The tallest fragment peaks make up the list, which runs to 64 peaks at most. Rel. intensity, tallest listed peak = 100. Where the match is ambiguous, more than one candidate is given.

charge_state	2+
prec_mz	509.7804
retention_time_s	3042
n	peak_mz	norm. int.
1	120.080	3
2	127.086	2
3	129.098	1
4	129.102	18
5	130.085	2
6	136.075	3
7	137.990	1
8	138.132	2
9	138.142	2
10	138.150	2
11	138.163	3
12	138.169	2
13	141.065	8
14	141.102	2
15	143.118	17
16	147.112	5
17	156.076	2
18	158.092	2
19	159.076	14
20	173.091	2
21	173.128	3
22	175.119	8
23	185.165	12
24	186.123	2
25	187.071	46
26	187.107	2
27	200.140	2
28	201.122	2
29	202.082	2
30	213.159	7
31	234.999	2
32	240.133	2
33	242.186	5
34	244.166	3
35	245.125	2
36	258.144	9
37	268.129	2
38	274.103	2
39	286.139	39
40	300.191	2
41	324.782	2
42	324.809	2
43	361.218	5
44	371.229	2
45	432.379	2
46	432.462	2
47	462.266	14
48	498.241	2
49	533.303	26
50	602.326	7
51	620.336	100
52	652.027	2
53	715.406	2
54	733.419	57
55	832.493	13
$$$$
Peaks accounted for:
158.09 → y1-NH3
159.08 → a2
173.09 → AT internal
173.13 → LS-CO internal
175.12 → y1
185.17 → VL-CO internal
187.07 → b2
187.11 → VS internal
201.12 → LS internal
213.16 → VL internal
245.13 → y2-NH3
258.14 → a3
268.13 → b3-H2O
286.14 → b3
300.19 → VLS internal
361.22 → y3
371.23 → VLSA internal
462.27 → y4
533.30 → y5
602.33 → y6-H2O
620.34 → y6
715.41 → y7-H2O
733.42 → y7
832.49 → y8
Peptide: GEVLSATVSR (prob. 0.99)
Elemental formula: C42H75N13O16; Calculated monoisotopic mass: 1017.5455 Da; Bond coverage: 7 of 9; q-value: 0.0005; Observed mass: 1017.546 Da; Residues whose order the peaks leave open: G1-E2, V8-S9

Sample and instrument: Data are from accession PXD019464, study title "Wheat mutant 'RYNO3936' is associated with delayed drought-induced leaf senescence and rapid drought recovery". Sample origin: Triticum aestivum. Conditions of this sample: material: leaf. The protease here was trypsin. MS/MS acquired on Orbitrap Fusion.